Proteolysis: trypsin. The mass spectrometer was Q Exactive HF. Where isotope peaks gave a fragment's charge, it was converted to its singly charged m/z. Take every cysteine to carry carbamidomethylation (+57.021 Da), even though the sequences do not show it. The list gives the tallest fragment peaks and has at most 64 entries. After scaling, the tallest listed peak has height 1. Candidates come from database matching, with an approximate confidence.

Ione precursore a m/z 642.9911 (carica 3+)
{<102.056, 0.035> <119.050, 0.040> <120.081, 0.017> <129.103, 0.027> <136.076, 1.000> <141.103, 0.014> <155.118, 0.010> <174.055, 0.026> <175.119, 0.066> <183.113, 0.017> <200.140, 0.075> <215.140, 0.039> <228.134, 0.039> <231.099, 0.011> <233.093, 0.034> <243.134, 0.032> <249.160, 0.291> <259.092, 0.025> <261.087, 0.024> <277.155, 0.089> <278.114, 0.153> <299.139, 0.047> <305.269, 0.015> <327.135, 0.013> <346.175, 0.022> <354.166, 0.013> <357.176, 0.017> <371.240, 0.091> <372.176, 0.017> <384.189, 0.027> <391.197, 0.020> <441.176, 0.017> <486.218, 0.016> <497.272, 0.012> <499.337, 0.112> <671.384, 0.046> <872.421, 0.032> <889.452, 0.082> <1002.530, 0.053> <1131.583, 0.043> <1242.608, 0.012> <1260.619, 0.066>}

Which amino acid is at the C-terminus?
Arginine [R].

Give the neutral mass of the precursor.
1925.951 Da, where the mass equals 3 times (m/z − 1.00728).

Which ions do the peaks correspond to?
y1+ +R at 175.119 | y3+ +PV at 371.240 | y4+ +K at 499.337 | y6+ +GD at 671.384 | y7+ +W[Dioxidation] at 889.452 | y8+ +I at 1002.530 | y9+ +E at 1131.583 | y10+ +E at 1260.619 | b2+ +LY at 277.155 | y7-NH3+ at 872.421 | y10-H2O+ at 1242.608 | a2+ at 249.160 | internal-NL-CO at 200.140 | internal-LE-CO at 215.140 | internal-NL at 228.134 | internal-EE-CO at 231.099 | internal-LE at 243.134 | internal-EE at 259.092 | internal-YN at 278.114 | internal-YY-CO at 299.139 | internal-YY at 327.135 | internal-LEE-H2O at 354.166 | internal-NLE at 357.176 | internal-LEE at 372.176 | internal-YNL at 391.197 | internal-YYN at 441.176 | internal-NLEE at 486.218 | imm E at 102.056 | imm Y at 136.076

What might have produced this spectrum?
1) LYYNLEEIW[Dioxidation]GDKPVR (confidence 90%)